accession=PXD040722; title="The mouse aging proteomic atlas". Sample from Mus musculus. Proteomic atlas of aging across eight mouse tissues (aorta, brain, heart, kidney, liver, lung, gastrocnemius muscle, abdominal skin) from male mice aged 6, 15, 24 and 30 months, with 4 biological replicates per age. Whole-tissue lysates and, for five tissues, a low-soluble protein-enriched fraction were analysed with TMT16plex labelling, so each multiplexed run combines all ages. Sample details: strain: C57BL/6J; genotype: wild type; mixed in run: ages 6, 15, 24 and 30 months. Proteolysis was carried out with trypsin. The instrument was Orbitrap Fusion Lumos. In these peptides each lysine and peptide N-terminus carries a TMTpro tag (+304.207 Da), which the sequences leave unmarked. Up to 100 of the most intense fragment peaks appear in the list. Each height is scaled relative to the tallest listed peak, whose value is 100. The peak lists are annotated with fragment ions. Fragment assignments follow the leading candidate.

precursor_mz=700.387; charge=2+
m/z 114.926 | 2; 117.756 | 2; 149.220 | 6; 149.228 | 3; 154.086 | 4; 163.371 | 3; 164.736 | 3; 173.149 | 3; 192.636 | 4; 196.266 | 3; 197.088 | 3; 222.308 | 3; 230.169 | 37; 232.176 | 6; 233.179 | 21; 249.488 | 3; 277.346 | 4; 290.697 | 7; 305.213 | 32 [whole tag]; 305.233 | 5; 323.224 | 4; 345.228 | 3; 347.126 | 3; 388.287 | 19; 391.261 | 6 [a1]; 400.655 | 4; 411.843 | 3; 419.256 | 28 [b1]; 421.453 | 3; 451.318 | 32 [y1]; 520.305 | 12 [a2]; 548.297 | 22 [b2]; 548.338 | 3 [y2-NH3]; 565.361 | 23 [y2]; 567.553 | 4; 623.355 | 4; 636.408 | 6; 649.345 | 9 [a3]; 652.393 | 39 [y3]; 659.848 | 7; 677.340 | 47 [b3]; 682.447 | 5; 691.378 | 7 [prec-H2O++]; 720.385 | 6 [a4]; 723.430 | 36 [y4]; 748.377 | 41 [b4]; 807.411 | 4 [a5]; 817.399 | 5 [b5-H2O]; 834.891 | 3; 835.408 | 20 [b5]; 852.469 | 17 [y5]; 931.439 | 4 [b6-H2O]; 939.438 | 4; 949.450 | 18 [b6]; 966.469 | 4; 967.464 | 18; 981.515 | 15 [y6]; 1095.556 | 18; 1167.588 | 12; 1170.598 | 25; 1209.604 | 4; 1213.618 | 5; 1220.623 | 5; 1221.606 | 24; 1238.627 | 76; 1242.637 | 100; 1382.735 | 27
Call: NEEASNK
Assignment confidence: 99%
Chemical formula: C46[13C]14H100N12[15N]4O21; Theoretical neutral mass: 1398.7600 Da; Bonds covered: 6 of 6; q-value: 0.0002; Order taken from the database: none